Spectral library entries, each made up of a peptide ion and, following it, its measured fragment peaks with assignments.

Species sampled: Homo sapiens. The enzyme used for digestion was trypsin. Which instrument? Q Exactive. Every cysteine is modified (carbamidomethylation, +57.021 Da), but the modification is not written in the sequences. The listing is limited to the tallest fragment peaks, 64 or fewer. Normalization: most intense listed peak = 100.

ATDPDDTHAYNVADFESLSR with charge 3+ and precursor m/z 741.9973
* 120.081,3% = imm F
* 129.102,1%
* 136.076,1% = imm Y
* 145.097,2% = a2
* 147.113,1%
* 155.082,4% = b2-H2O
* 173.092,2% = b2
* 175.119,3% = y1
* 178.051,3%
* 243.134,1%
* 258.146,1%
* 263.102,1% = DF internal
* 270.109,6% = b3-H2O
* 276.101,1%
* 299.061,7%
* 306.110,9%
* 324.156,3%
* 328.115,2% = DPD internal
* 359.028,3%
* 359.164,1%
* 419.193,2%
* 450.167,2%
* 457.691,4%
* 462.267,12% = y4
* 493.226,2%
* 515.203,3%
* 566.220,4% = PDDTH internal
* 573.307,3% = y5-H2O
* 584.312,3%
* 591.315,7% = y5
* 637.259,21% = PDDTHA internal
* 639.384,4%
* 677.302,4%
* 699.450,5%
* 738.379,66% = y6
* 853.405,74% = y7
* 914.362,30%
* 924.441,94% = y8
* 968.941,27% = y17++
* 1137.559,26% = y10
* 1300.614,72% = y11
* 1371.663,100% = y12
P(correct): 0.99